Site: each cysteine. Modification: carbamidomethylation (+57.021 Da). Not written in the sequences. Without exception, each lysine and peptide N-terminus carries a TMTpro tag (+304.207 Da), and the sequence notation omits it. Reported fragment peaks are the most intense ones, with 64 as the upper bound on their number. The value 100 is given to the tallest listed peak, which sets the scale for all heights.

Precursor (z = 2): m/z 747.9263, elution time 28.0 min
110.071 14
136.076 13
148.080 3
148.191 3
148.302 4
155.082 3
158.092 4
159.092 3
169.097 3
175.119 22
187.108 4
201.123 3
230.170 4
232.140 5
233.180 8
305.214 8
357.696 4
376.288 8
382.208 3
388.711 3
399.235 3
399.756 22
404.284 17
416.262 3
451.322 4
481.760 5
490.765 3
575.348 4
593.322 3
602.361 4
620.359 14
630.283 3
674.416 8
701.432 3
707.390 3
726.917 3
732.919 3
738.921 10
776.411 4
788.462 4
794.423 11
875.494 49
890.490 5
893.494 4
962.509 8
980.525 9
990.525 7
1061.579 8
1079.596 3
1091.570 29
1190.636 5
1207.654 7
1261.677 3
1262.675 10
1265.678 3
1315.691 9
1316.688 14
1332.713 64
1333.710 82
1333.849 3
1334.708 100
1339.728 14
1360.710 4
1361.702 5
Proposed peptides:
- VTDSSVSVQLR - 99%
Formula: C57[13C]7H112N16[15N]2O22
Bond coverage: 10 of 10
Order taken from the database: none
What each peak is:
y1-NH3: 158.092
y1: 175.119
whole tag: 305.214
a1: 376.288
y3-NH3: 399.235
b1: 404.284
y3: 416.262
y5: 602.361
b3: 620.359
y6: 701.432
b4: 707.390
precursor-H2O^2: 738.921
b5-H2O: 776.411
y7: 788.462
b5: 794.423
y8: 875.494
b6: 893.494
b7-H2O: 962.509
b7: 980.525
y9: 990.525
b8-H2O: 1061.579
b8: 1079.596
y10: 1091.570
b9-NH3: 1190.636
b9: 1207.654

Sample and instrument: Sample from Mus musculus. For digestion, trypsin was used. Frag. method: HCD.